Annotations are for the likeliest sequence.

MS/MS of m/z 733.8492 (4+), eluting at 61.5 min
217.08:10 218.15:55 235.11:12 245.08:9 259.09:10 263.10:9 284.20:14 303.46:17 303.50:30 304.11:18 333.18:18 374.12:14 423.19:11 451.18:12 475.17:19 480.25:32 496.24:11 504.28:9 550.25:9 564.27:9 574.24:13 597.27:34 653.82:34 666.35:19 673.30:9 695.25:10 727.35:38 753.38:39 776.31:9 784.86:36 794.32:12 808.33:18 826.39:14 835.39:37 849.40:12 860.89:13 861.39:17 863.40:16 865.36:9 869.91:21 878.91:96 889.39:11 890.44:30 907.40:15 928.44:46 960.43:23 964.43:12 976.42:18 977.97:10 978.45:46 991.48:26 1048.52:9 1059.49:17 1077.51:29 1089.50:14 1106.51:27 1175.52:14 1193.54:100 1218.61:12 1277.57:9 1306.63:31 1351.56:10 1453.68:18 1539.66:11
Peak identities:
ion	m/z
y2+ +AK	218.15
y3+ +D	333.18
y4+ +F	480.25
y6+ +SV	666.35
y7+ +S	753.38
y8+ +H	890.44
y9+ +T	991.48
y9++	496.24
y10+ +D	1106.51
y11+ +S	1193.54
y11++	597.27
y12+ +L	1306.63
y12++	653.82
y13++ +F	727.35
y14++ +D	784.86
y15++ +T	835.39
y16++ +S	878.91
y17++ +V	928.44
y18++ +V	977.97
b3+ +GIL	284.20
b5+ +GY	504.28
b8+ +TDE	849.40
b9+ +E	978.45
b10+ +V	1077.51
y10-NH3+	1089.50
y11-H2O+	1175.52
y15-H2O++	826.39
y16-H2O++	869.91
b9-H2O+	960.43
b10-H2O+	1059.49
internal TD	217.08
internal DF-CO	235.11
internal DE	245.08
internal EE	259.09
internal DF	263.10
internal STD	304.11
internal DEE	374.12
internal STDF	451.18
internal TDEE	475.17
Peptide call: GILGYTDEEVVSTDFLSDTHSSVFDAK
Reliability: 0.99
Error: +0.5 ppm
Matched intensity: 76%
Protein: Glyceraldehyde-3-phosphate dehydrogenase 2 (Gapdh2, P07487)
Neutral mass: 2931.368 Da

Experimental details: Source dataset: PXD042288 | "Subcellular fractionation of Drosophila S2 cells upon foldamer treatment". The sample was obtained from Drosophila melanogaster. Conditions of this sample: material: cultured cells; medium: Schneider's Drosophila medium; time: 48 h. Digestion enzyme: trypsin. Fragmentation by HCD; spectra measured on Q Exactive HF.